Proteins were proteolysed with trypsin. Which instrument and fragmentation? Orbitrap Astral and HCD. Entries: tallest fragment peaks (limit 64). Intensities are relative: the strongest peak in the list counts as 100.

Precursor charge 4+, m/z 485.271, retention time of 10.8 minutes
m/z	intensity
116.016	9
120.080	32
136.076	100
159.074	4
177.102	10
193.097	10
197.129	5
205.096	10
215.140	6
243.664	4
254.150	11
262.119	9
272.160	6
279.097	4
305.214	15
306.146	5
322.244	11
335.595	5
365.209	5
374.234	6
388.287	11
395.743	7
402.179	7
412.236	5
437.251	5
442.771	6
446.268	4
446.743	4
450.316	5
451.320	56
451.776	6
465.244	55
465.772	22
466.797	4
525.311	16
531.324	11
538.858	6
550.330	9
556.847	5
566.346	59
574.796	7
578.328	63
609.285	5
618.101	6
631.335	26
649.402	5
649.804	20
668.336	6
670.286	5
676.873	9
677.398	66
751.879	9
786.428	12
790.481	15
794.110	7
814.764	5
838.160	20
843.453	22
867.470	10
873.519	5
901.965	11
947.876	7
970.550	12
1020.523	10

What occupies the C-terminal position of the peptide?
Lysine, i.e. K.

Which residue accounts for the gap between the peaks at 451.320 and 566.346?
gap=115.026; residue=aspartate (D); residue mass=115.027

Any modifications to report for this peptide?
Yes. Present: a TMTpro tag on the N-terminus, carbamidomethylation on C1 and a TMTpro tag on K12.

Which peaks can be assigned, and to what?
ion	m/z
y1	451.320
y2	566.346
y3^2	365.209
y4	786.428
y5	843.453
y8^2	574.796
y9^2	631.335
b1	465.244
b2	578.328
b3	677.398
b4	790.481
b5-H2O	873.519
a1	437.251
a2	550.330
a3	649.402
int. GF-CO	177.102
int. LT-H2O	197.129
int. GF	205.096
int. LT	215.140
int. LTG-H2O	254.150
int. GFG	262.119
int. LTG	272.160
int. YD	279.097
int. TGF	306.146
imm F	120.080
imm Y	136.076
whole tag	305.214

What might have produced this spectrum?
{"(+304.21)-C(+57.02)LVLTGFGGYDK(+304.21)": 0.99}

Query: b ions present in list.
b1, b2, b3 and b4.

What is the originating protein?
Synaptic vesicle membrane protein VAT-1 homolog (VAT1, Q99536), residues 50 to 61.

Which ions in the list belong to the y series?
y1, y2, y3, y4, y5, y8 and y9.

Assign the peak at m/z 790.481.
The peak at m/z 790.481 is the ion b4, which here means the first 4 residues (CLVL), charge 1+.